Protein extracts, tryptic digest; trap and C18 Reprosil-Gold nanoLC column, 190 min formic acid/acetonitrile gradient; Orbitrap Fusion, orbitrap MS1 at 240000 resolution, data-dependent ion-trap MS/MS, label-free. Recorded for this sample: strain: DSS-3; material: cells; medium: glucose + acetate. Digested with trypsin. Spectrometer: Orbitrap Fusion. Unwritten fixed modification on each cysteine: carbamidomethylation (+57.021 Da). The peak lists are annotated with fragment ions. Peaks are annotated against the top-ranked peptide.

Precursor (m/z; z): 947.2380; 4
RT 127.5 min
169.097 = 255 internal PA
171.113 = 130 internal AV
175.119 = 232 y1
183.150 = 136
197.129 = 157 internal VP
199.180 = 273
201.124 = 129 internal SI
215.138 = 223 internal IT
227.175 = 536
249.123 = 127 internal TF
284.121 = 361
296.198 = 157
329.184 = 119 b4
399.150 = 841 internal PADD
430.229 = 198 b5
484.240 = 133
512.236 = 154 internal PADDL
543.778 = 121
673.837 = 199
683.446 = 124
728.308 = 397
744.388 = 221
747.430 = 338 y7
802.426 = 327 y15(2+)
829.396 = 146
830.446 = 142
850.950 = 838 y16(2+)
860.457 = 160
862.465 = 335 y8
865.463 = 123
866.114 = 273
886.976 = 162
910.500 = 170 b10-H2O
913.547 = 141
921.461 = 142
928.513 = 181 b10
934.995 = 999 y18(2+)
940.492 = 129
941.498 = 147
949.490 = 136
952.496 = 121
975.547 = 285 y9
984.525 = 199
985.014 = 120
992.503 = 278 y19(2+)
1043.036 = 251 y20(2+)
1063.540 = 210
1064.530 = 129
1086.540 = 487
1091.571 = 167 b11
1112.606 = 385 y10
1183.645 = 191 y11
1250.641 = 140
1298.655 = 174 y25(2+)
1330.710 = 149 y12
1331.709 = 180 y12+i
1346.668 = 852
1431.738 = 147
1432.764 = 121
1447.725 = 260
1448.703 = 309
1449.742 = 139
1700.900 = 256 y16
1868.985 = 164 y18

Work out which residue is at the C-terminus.
Arginine, written R.

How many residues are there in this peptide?
Its length is 37 residues.

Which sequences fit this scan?
1. AGSITSIQAVYVPADDLTDPAPATTFAHLDATTVLSR, probability 0.99

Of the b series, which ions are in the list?
b4, b5, b10 and b11.

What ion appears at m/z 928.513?
m/z 928.513 represents b10, namely the first 10 residues (AGSITSIQAV), charge 1+.

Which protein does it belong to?
ATP synthase subunit beta (atpD, Q5LNP1, Ruegeria pomeroyi), residues 297 to 333.

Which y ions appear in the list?
y1, y7, y8, y9, y10, y11, y12, y15, y16, y18, y19, y20 and y25.